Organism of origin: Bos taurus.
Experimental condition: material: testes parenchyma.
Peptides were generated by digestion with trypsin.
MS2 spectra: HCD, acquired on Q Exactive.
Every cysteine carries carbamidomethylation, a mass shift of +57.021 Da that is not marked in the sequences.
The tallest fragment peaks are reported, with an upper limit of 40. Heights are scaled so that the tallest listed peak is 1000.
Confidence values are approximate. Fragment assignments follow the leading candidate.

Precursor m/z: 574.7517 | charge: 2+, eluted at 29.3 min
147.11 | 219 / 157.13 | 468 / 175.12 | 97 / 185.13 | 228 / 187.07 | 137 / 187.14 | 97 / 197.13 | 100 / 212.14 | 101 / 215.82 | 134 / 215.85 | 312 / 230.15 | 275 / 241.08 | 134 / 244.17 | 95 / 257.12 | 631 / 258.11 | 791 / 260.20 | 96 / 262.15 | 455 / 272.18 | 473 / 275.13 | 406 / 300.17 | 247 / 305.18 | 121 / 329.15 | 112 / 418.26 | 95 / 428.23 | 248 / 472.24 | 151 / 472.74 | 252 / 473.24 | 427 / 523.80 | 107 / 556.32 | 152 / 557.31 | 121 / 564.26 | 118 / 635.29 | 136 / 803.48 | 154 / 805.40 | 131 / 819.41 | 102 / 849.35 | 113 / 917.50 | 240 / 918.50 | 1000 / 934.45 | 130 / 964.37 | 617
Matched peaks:
147.11	y1
157.13	a2
185.13	b2
260.20	y2
849.35	y7
964.37	y8
Best candidate: ALDDDDEDLK (prob. 0.90)
Modifications: none | Elemental formula: C46H73N11O23 | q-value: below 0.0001 | Residues the ladder does not order: A1-L2, D4-D8